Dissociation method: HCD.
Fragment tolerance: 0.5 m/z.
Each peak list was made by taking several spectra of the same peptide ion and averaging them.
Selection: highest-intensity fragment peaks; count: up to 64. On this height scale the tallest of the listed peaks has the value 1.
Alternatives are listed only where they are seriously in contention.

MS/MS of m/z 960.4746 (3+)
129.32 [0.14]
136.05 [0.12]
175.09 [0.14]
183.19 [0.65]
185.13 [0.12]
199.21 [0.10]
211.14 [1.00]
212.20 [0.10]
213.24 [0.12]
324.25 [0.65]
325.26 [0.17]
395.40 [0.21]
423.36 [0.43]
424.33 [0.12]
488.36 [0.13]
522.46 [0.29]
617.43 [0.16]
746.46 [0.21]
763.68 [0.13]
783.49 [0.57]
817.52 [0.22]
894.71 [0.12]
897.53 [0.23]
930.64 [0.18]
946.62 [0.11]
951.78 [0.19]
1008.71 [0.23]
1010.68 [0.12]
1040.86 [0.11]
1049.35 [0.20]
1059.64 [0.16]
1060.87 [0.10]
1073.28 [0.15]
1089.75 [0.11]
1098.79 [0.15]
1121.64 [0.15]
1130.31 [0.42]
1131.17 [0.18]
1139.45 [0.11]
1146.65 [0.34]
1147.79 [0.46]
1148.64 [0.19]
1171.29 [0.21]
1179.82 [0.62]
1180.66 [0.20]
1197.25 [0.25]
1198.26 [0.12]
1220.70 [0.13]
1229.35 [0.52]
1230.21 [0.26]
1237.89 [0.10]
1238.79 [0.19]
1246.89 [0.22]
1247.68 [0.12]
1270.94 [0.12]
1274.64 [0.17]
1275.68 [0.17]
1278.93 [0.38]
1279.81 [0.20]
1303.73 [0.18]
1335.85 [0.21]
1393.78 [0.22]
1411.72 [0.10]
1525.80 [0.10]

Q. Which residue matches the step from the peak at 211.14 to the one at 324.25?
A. Observed 113.11, residue mass 113.08, matched to leucine or isoleucine (L/I).

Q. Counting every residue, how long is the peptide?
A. Residues: 25.

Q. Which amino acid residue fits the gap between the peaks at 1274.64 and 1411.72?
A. The peaks are 137.08 apart, matching histidine (H) with residue mass 137.06.

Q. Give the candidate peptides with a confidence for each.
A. PLIVVVNEDLM[Oxidation]DNHQSELAEELAER (prob. 0.98)

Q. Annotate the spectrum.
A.
| m/z | ion |
|---|---|
| 175.09 | y1 |
| 183.19 | a2 |
| 211.14 | b2 |
| 324.25 | b3 |
| 395.40 | a4 |
| 423.36 | b4 |
| 424.33 | b4 M+1 |
| 488.36 | y4 |
| 522.46 | b5 |
| 617.43 | y5 |
| 746.46 | y6 |
| 763.68 | y13²⁺ |
| 817.52 | y7 |
| 894.71 | y15²⁺ |
| 930.64 | y8 |
| 1008.71 | y17²⁺ |
| 1059.64 | y9 |
| 1073.28 | y18²⁺ |
| 1130.31 | y19²⁺ |
| 1146.65 | y10 |
| 1179.82 | y20²⁺ |
| 1229.35 | y21²⁺ |
| 1274.64 | y11 |
| 1275.68 | y11 M+1 |
| 1278.93 | y22²⁺ |
| 1393.78 | y12-H2O |
| 1411.72 | y12 |
| 1525.80 | y13 |

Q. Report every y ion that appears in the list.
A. y1, y4, y5, y6, y7, y8, y9, y10, y11, y12, y13, y15, y17, y18, y19, y20, y21 and y22.

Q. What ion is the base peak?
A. The peak at m/z 211.14 belongs to b2, i.e. the first 2 residues (PL), charge 1+.